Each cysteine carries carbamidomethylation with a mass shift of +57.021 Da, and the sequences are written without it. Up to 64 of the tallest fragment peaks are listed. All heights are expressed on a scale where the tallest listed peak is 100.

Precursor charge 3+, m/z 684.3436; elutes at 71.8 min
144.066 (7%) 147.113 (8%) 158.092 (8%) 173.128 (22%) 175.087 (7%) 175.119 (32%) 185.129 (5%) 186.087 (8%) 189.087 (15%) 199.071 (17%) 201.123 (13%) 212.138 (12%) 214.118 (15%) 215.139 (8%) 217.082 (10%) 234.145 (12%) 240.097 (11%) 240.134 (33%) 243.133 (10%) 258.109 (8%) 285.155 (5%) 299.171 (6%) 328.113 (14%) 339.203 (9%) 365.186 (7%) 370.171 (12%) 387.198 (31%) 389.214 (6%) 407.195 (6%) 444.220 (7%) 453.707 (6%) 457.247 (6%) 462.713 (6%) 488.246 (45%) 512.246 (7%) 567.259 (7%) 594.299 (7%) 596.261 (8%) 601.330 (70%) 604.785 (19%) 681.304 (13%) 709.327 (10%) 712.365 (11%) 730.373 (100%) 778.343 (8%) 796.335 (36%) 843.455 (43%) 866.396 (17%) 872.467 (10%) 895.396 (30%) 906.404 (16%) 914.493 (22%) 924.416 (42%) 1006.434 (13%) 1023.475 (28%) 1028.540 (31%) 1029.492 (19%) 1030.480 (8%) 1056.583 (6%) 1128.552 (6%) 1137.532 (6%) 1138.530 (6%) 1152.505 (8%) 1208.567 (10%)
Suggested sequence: TVQHQDSQVNALEITPDR
Est. probability: 0.99
Theoretical neutral mass: 2050.0079 Da | Intensity explained: 61% | Bond coverage: 12 of 17 | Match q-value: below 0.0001 | Neutral mass: 2050.009 Da
Assigned peaks:
144.066 (7%) [none] 147.113 (8%) [none] 158.092 (8%) [y1-NH3] 173.128 (22%) [a2] 175.087 (7%) [none] 175.119 (32%) [y1] 185.129 (5%) [int. AL] 186.087 (8%) [int. NA] 189.087 (15%) [none] 199.071 (17%) [none] 201.123 (13%) [b2] 212.138 (12%) [none] 214.118 (15%) [int. VN] 215.139 (8%) [int. IT] 217.082 (10%) [none] 234.145 (12%) [none] 240.097 (11%) [none] 240.134 (33%) [none] 243.133 (10%) [int. LE] 258.109 (8%) [none] 285.155 (5%) [int. VNA] 299.171 (6%) [int. NAL] 328.113 (14%) [none] 339.203 (9%) [none] 365.186 (7%) [none] 370.171 (12%) [y3-NH3] 387.198 (31%) [y3] 389.214 (6%) [none] 407.195 (6%) [none] 444.220 (7%) [none] 453.707 (6%) [b8-H2O^2] 457.247 (6%) [none] 462.713 (6%) [b8^2] 488.246 (45%) [y4] 512.246 (7%) [b9^2] 567.259 (7%) [none] 594.299 (7%) [b5] 596.261 (8%) [none] 601.330 (70%) [y5] 604.785 (19%) [b11^2] 681.304 (13%) [none] 709.327 (10%) [b6] 712.365 (11%) [y6-H2O] 730.373 (100%) [y6] 778.343 (8%) [b7-H2O] 796.335 (36%) [none] 843.455 (43%) [y7] 866.396 (17%) [none] 872.467 (10%) [none] 895.396 (30%) [none] 906.404 (16%) [b8-H2O] 914.493 (22%) [y8] 924.416 (42%) [b8] 1006.434 (13%) [none] 1023.475 (28%) [none] 1028.540 (31%) [y9] 1029.492 (19%) [none] 1030.480 (8%) [none] 1056.583 (6%) [none] 1128.552 (6%) [none] 1137.532 (6%) [b10] 1138.530 (6%) [b10+i] 1152.505 (8%) [none] 1208.567 (10%) [b11]

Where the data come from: The biological source of the sample is Mus musculus. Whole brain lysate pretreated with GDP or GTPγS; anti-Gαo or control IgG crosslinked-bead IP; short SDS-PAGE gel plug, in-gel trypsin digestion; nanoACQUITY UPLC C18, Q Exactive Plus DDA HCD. Digestion was done with trypsin. Run on Q Exactive Plus.